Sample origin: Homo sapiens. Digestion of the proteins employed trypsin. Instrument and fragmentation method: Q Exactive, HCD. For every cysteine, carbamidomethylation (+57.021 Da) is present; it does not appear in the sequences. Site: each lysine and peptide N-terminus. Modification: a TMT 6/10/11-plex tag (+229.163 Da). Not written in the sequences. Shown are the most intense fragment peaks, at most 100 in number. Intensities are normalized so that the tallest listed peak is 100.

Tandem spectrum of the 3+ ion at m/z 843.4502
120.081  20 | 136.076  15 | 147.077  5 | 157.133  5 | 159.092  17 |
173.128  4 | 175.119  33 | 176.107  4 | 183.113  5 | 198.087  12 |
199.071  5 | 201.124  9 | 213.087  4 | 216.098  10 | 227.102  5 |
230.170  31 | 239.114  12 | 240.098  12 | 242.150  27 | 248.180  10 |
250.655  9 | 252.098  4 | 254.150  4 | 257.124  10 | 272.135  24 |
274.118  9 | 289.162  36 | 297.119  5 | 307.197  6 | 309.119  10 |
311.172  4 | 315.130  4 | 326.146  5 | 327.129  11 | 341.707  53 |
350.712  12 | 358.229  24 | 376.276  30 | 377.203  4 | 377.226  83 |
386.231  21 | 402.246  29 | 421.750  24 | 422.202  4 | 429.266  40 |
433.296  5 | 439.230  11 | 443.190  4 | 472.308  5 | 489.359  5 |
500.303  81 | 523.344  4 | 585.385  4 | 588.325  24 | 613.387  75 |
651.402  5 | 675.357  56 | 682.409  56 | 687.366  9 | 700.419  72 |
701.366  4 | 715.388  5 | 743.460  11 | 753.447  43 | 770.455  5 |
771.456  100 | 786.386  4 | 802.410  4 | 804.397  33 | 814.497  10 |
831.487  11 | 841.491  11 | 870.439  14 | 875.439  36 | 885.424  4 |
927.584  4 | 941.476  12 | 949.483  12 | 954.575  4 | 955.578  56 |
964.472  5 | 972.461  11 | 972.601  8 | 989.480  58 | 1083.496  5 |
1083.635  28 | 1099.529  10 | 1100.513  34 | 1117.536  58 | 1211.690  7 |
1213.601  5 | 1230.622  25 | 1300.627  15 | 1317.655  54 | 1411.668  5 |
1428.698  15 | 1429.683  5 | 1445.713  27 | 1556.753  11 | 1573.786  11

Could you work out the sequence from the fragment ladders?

The precursor, m/z 843.4502 with charge state 3+, has neutral mass 2527.329 Da.

y ladder, read from the C-terminal end, beginning with water plus a proton (19.018):
y1 175.119: +156.101 = R
y2 289.162: +114.043 = N
y3 402.246: +113.084 = L/I
y4 588.325: +186.079 = W
y5 675.357: +87.032 = S
y6 804.397: +129.040 = E
y7 875.439: +71.042 = A
y8 989.480: +114.041 = N
y9 1117.536: +128.056 = Q
y10 1230.622: +113.086 = L/I
y11 1317.655: +87.033 = S
y12 1445.713: +128.058 = Q
MH+ exceeds the last y ion by 1082.62, corresponding to a gap, left open

b ladder, starting at 1.007 for a proton, read from the N-terminus:
b1 358.229: +357.222 = Q with the terminal +229.16
b2 429.266: +71.037 = A
b3 500.303: +71.037 = A
b4 613.387: +113.084 = L/I
b5 700.419: +87.032 = S
b6 771.456: +71.037 = A
b8 955.578: +184.122 = a mass that would fit A + L/I
b9 1083.635: +128.057 = Q
b10 1211.690: +128.055 = Q

These steps get as far as QAALSA{184.122}QQSLQNAESWLNR, leaving the gaps open. Mass does not tell L from I, so L stands for either.

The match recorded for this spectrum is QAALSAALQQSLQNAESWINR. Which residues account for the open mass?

AL weighs 184.121, for the gap of 184.122.
Its calculated mass is 2527.335 Da, and the precursor gives 2527.329.

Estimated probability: 99%
Explained peaks: 159.092 = imm(W), 173.128 = internal LS-CO, 175.119 = y1, 183.113 = internal LS-H2O, 198.087 = internal QS-H2O, 201.124 = internal LS, 216.098 = internal QS, 230.170 = intact tag, 242.150 = internal LQ, 257.124 = internal QQ, 272.135 = y2-NH3, 274.118 = internal SW, 289.162 = y2, 297.119 = internal NAE-H2O, 315.130 = internal NAE, 358.229 = b1, 402.246 = y3, 429.266 = b2, 443.190 = internal QNAE, 472.308 = a3, 500.303 = b3, 588.325 = y4, 613.387 = b4, 675.357 = y5, 682.409 = b5-H2O, 700.419 = b5, 743.460 = a6, 753.447 = b6-H2O, 771.456 = b6, 786.386 = y6-H2O, 804.397 = y6, 870.439 = y15-H2O^2+, 875.439 = y7, 927.584 = a8, 949.483 = y17-H2O^2+, 955.578 = b8, 972.461 = y8-NH3, 989.480 = y8, 1083.635 = b9, 1099.529 = y9-H2O, 1100.513 = y9-NH3, 1117.536 = y9, 1211.690 = b10, 1213.601 = y10-NH3, 1230.622 = y10, 1300.627 = y11-NH3, 1317.655 = y11, 1428.698 = y12-NH3, 1445.713 = y12, 1556.753 = y13-NH3